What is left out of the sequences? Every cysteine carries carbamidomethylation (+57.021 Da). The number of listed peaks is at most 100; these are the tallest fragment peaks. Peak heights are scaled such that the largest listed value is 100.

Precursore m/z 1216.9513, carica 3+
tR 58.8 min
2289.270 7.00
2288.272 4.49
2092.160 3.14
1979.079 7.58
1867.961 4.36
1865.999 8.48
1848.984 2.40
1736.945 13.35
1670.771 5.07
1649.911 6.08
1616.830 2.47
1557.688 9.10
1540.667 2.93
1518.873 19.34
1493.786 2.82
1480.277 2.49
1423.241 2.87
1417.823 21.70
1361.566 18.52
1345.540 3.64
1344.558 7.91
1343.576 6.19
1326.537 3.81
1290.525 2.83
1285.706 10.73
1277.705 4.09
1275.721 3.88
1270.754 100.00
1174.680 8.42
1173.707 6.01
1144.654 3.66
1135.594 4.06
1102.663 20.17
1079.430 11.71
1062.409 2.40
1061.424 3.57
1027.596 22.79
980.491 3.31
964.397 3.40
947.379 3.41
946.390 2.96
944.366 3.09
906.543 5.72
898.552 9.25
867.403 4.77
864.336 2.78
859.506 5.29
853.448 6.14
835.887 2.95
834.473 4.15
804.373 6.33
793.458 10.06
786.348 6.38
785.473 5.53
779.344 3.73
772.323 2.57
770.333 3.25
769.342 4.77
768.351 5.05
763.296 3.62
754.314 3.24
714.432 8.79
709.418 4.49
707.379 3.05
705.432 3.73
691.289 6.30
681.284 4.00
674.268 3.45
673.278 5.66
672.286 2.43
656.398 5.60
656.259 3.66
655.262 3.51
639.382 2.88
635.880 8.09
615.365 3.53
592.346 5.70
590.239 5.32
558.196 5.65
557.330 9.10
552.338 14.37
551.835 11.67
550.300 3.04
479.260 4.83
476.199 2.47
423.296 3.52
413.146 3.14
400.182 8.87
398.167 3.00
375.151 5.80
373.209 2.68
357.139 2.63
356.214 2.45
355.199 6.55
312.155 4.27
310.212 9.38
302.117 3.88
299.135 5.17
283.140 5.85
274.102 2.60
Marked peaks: [(373.209, "y3 +EPK"), (557.330, "y5 +AI"), (656.398, "y6 +V"), (793.458, "y7 +H"), (906.543, "y8 +I"), (1102.663, "y10 +PV"), (551.835, "y10 2+"), (1173.707, "y11 +A"), (1270.754, "y12 +P"), (635.880, "y12 2+"), (1417.823, "y13 +F"), (709.418, "y13 2+"), (1518.873, "y14 +T"), (1649.911, "y15 +M"), (1736.945, "y16 +S"), (1865.999, "y17 +E"), (1979.079, "y18 +L"), (2092.160, "y19 +I"), (2288.272, "y21 +PV"), (1285.706, "y24 2+ +PNA"), (1423.241, "y26 2+ +CD"), (590.239, "b6"), (691.289, "b7 +T"), (804.373, "b8 +L"), (964.397, "b9 +C"), (1079.430, "b10 +D"), (1290.525, "b12 +PN"), (1361.566, "b13 +A"), (1557.688, "b15 +PV"), (1670.771, "b16 +I"), (355.199, "y3-H2O"), (299.135, "b3-H2O"), (400.182, "b4-H2O"), (673.278, "b7-H2O"), (674.268, "b7-NH3"), (946.390, "b9-H2O"), (947.379, "b9-NH3"), (1061.424, "b10-H2O"), (1062.409, "b10-NH3"), (1540.667, "b15-NH3"), (274.102, "internal-TGD"), (283.140, "internal-PNA"), (310.212, "internal-PVI"), (375.151, "internal-TTGD"), (398.167, "internal-DPNA"), (423.296, "internal-PVIL"), (479.260, "internal-PNAPV"), (552.338, "internal-PVILE"), (592.346, "internal-PNAPVI"), (615.365, "internal-PAPVIH"), (2289.270, "y21 isotope")]
Proposed sequence: NTTTGDTLCDPNAPVILESMTFPAPVIHVAIEPK 0.99
Elemental formula: C161H258N40O52S2 | Calculated monoisotopic mass: 3647.8215 Da | Mass error: +2.9 ppm | Explained intensity: 67% | Bonds covered: 22 of 33 | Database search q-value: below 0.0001 | Species: Frankia alni | Precursor neutral mass: 3647.832 Da

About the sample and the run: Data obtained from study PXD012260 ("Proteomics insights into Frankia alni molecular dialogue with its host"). Organism of origin: Frankia alni ACN14a. The proteins had been digested by trypsin. Instrument used: Q Exactive.